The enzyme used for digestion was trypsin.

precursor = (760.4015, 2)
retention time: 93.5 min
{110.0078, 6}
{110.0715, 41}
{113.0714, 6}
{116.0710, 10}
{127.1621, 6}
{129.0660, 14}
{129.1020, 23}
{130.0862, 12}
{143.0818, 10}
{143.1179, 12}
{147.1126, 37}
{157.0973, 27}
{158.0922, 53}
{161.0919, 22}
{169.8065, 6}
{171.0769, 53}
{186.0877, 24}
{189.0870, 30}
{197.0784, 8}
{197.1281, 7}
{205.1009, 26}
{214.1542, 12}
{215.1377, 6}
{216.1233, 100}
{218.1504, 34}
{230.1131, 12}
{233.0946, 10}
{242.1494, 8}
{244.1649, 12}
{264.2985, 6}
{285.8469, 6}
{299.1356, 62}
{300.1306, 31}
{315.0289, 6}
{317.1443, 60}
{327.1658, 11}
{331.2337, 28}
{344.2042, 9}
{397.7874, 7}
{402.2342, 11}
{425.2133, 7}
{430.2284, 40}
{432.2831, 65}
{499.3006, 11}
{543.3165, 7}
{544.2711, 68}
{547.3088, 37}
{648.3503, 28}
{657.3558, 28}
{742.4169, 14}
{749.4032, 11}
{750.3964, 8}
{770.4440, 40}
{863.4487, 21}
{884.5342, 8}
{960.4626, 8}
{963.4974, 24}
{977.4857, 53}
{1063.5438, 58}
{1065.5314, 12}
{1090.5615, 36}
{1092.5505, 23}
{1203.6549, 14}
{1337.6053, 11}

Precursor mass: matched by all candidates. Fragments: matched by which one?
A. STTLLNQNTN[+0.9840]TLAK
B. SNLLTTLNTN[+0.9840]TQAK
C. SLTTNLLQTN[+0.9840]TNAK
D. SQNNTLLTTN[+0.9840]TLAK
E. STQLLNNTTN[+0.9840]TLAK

Chosen: E (STQLLNNTTN[+0.9840]TLAK). Totals of matched b and y ions: 7 for A, 3 for B, 2 for C, 7 for D and 16 for E.

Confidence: 99%
Annotated peaks: {"y1": 147.1126, "y2": 218.1504, "y3": 331.2337, "y4": 432.2831, "y5": 547.3088, "y6": 648.3503, "y7": 749.4032, "y8": 863.4487, "y9": 977.4857, "y10": 1090.5615, "y11": 1203.6549, "b2": 189.0870, "b3": 317.1443, "b4": 430.2284, "b5": 543.3165, "b6": 657.3558, "y1-H2O": 129.1020, "y1-NH3": 130.0862, "y9-NH3": 960.4626, "b2-H2O": 171.0769, "b3-H2O": 299.1356, "a2": 161.0919, "a4": 402.2342, "internal-TL-H2O": 197.1281, "internal-QL-CO": 214.1542, "internal-TL": 215.1377, "internal-TQ": 230.1131, "internal-QL": 242.1494}